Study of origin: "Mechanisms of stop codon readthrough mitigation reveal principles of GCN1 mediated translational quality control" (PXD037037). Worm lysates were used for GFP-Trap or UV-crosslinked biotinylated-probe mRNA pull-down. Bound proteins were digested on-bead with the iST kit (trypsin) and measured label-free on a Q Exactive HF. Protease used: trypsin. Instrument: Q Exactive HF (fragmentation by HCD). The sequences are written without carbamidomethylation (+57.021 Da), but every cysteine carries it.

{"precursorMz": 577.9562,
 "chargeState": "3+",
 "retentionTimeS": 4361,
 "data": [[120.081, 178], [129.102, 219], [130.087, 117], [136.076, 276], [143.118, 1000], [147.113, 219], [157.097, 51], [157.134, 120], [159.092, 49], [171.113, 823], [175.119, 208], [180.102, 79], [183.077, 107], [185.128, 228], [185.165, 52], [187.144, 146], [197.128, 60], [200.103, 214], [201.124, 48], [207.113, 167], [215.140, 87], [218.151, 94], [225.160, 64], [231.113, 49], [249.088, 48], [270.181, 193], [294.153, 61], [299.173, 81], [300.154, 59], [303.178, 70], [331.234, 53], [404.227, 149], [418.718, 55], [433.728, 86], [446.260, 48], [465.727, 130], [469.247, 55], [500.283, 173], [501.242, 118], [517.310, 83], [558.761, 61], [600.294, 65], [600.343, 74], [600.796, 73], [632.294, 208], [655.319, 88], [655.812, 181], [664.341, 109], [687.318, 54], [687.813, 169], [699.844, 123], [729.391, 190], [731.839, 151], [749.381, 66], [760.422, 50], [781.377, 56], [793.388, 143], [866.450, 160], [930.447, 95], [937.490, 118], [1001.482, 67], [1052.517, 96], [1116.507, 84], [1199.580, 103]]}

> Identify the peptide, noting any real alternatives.
AVVAQFDAHEM[+15.9949]ITQR
Certainty: 99%

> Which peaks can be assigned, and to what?
imm. F 120.081
a2 143.118
b2 171.113
y1 175.119
internal IT-CO 187.144
internal IT-H2O 197.128
internal AQ 200.103
internal IT 215.140
b3 270.181
internal VAQ 299.173
y2 303.178
y3 404.227
y7-CH4SO(2+) 433.728
y7(2+) 465.727
y8-CH4SO(2+) 469.247
y4-NH3 500.283
y8(2+) 501.242
y4 517.310
y9(2+) 558.761
y10-CH4SO(2+) 600.294
y5-CH4SO 600.343
y10-CH4SO(2+) 13C 600.796
y10(2+) 632.294
b12-H2O(2+) 655.812
y5 664.341
y11-H2O(2+) 687.318
y11-NH3(2+) 687.813
y12-CH4SO(2+) 699.844
y6-CH4SO 729.391
y12(2+) 731.839
y13-CH4SO(2+) 749.381
y13(2+) 781.377
y6 793.388
y7-CH4SO 866.450
y7 930.447
y8-CH4SO 937.490
y8 1001.482
y9-CH4SO 1052.517
y9 1116.507
y10-CH4SO 1199.580